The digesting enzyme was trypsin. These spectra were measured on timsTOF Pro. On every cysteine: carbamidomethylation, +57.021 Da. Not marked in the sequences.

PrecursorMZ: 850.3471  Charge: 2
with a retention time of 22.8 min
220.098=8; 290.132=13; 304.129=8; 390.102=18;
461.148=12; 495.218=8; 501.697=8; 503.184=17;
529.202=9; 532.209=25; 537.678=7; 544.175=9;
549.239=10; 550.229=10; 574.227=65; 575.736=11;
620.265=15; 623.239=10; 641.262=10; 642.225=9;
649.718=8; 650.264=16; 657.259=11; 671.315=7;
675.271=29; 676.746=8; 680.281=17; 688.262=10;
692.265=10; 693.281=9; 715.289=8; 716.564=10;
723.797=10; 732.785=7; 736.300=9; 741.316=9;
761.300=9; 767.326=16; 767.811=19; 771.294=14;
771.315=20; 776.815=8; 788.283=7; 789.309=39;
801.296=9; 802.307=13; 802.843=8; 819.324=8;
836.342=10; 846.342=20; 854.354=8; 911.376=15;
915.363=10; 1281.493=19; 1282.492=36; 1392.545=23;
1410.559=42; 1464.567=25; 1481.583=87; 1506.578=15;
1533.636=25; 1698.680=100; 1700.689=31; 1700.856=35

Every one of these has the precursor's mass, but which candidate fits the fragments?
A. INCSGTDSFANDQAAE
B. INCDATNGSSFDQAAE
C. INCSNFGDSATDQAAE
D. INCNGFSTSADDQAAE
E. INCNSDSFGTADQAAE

Answer: B (INCDATNGSSFDQAAE). Matching b and y ions: 5 for A, 13 for B, 5 for C, 4 for D and 4 for E.

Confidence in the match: almost certain
Fragment matches:
y(3) 290.13
b(4) 503.18
b(5) 574.23
b(6)-H2O 657.26
b(6) 675.27
y(6) 680.28
y(7) 767.33
b(7)-H2O 771.32
b(7) 789.31
y(8)-H2O 836.34
b(8) 846.34
y(8) 854.35
y(9) 911.38
b(9)-H2O 915.36
b(12) 1282.49
b(13)-H2O 1392.55
b(13) 1410.56
b(14)-NH3 1464.57
b(14) 1481.58